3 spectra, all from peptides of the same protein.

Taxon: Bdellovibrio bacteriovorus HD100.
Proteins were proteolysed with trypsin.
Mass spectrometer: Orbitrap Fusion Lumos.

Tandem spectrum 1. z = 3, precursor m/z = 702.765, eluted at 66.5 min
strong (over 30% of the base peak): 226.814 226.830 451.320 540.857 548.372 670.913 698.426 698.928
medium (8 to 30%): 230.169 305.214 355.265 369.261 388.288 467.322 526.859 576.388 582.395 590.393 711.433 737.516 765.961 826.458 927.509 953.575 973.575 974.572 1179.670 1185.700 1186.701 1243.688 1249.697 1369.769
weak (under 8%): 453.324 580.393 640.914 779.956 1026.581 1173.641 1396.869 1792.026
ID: [TMTpro]-K[TMTpro]PVFVTDYPK[TMTpro], probability 99%
Fragment assignments:
548.372  y2
698.928  b7^2 iso1
540.857  b4^2
451.320  y1
698.426  b7^2
711.433  y3
369.261  b1^2
737.516  b1
467.322  b3^2
305.214  cleaved tag
590.393  b5^2
927.509  y5
1369.769  y9
826.458  y4
640.914  b6^2
1026.581  y6
779.956  b8^2
1173.641  y7

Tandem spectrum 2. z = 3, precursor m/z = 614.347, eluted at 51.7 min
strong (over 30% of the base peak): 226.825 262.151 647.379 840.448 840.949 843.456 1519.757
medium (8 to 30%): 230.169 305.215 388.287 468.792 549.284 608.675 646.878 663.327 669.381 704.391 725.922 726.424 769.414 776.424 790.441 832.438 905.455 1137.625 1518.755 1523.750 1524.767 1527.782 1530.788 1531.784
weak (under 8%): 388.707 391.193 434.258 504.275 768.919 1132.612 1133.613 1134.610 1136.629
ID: [TMTpro]-EDNLEK[TMTpro]LESR, probability 99%
Fragment assignments:
262.151  y2
647.379  y8^2 iso1
549.284  b2
663.327  b3
646.878  y8^2
669.381  b6^2
790.441  b8^2
468.792  y5^2
905.455  b5
305.215  cleaved tag
704.391  y9^2
726.424  b7^2 iso1
608.675  parent-NH3^3
725.922  b7^2
504.275  y4
391.193  y3
434.258  b1

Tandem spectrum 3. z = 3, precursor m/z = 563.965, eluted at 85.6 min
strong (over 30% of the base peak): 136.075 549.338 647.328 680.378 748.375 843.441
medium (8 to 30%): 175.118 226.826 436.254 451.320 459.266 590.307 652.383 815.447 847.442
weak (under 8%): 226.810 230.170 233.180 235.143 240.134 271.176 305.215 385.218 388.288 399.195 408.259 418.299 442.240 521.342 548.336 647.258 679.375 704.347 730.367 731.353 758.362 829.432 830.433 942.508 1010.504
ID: [TMTpro]-MLMYVTGMGNIR, probability 99%
Fragment assignments:
680.378  b3
748.375  y7
549.338  b2
647.328  y6
136.075  imm. Y
843.441  b4
436.254  b1
459.266  y4
847.442  y8
590.307  y5
815.447  a4
652.383  a3
175.118  y1
305.215  cleaved tag
1010.504  y9
521.342  a2
408.259  a1
942.508  b5
271.176  y2-NH3
442.240  y4-NH3
730.367  y7-H2O
385.218  y3-NH3
731.353  y7-NH3
829.432  y8-H2O

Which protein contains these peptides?
Asparagine--tRNA ligase (asnS, Q6MP15).

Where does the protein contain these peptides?
KPVFVTDYPK (400-409), EDNLEKLESR (445-454), MLMYVTGMGNIR (489-500).

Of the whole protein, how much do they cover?
The protein has 514 residues and they cover 32 of them (6%).